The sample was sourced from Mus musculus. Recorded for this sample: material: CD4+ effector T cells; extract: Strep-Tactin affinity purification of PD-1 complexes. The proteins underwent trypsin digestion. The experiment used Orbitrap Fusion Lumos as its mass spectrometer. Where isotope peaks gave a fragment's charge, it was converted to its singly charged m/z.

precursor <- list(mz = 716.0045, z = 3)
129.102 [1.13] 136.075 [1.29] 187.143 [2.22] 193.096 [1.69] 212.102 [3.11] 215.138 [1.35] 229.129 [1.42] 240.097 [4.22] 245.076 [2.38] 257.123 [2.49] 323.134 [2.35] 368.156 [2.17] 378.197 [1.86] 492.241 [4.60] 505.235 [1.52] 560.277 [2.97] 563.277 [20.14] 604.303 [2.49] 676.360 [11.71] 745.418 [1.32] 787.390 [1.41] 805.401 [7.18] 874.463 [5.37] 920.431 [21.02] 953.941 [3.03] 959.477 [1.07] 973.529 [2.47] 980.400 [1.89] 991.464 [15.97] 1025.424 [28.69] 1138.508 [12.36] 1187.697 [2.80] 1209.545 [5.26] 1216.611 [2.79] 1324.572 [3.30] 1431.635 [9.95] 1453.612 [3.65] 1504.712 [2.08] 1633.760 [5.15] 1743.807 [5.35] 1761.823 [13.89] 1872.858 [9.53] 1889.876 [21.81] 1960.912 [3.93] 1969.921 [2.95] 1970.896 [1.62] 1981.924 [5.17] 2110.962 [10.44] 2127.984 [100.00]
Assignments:
129.102,y1-18
229.129,a2
240.097,b2-17
245.076,DE internal
257.123,b2
368.156,b3-17
378.197,y4
492.241,y5
563.277,y6
676.360,y7
787.390,y8-18
805.401,y8
920.431,y9
991.464,y10
1025.424,b8-17
1138.508,b9-17
1209.545,b10-17
1324.572,b11-17
1453.612,b12-17
1504.712,y14
1633.760,y15
1743.807,y16-18
1761.823,y16
1872.858,y17-17
1889.876,y17
1960.912,y18
Best hit: [+57.0215]-QAQQERDELADEIANSSGK
Reliability: very low
Neutral mass: 2144.992 Da